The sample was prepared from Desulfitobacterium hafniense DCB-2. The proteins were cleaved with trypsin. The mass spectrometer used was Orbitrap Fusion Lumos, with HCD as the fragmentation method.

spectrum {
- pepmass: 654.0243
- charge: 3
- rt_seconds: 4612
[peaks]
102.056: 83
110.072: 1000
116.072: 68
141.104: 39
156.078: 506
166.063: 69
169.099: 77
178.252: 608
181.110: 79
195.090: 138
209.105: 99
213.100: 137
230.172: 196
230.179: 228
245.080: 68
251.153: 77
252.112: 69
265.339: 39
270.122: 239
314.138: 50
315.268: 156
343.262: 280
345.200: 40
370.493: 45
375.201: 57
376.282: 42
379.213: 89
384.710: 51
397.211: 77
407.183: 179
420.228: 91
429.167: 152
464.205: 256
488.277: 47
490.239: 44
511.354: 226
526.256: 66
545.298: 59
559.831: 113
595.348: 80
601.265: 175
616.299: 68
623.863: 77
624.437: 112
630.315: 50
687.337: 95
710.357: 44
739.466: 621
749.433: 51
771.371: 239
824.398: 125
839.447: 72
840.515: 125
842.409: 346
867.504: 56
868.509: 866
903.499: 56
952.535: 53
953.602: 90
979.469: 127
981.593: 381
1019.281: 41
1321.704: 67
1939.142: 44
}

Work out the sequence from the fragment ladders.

The precursor at m/z 654.0243 with charge 3+ has a neutral mass of 1959.051 Da.

y series, read from the C-terminus, starting from water plus a proton (19.018):
y1 156.078: +137.060 = H
y2 213.100: +57.022 = G
y3 270.122: +57.022 = G
y4 407.183: +137.061 = H
y5 464.205: +57.022 = G
y6 601.265: +137.060 = H
y8 771.371: +170.106 = possibly A + V, or G + L/I
y9 842.409: +71.038 = A
y10 979.469: +137.060 = H
MH+ minus the last y ion: 980.59 = unidentified residues

b series, N-terminal end first, starting from the mass of a proton (1.007):
b 511.354: +510.347 = unidentified residues
b 624.437: +113.083 = L/I
b 739.466: +115.029 = D
b 868.509: +129.043 = E
b 981.593: +113.084 = L/I

That gives <510.347>LDELHA<170.106>HGHGGH; these steps do not settle the rest. L is written for L/I.

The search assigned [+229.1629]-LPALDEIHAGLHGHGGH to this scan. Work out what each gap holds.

- [+229.1629]-LPA: calculated 510.337, observed 510.347
- GL: calculated 170.106, observed 170.106
Total: 1959.028 Da calculated, 1959.051 Da from the precursor.

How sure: high
Annotation: y1+ at 156.08, y2+ at 213.10, y3+ at 270.12, y4+ at 407.18, y5+ at 464.21, y6+ at 601.27, y8+ at 771.37, y9+ at 842.41, y10+ at 979.47, y10++ at 490.24, b3+ at 511.35, b4+ at 624.44, b5+ at 739.47, b6+ at 868.51, b7+ at 981.59, b8++ at 559.83, b9++ at 595.35, b10++ at 623.86, y2-H2O+ at 195.09, y3-H2O+ at 252.11, a6+ at 840.52, a7+ at 953.60, internal PA-CO at 141.10, internal PA at 169.10, internal HA-CO at 181.11, internal HA at 209.11, internal DE at 245.08, internal IH at 251.15, internal IHAG at 379.21, internal PALD at 397.21, internal PALDE at 526.26, E immonium at 102.06, H immonium at 110.07, cleaved tag at 230.17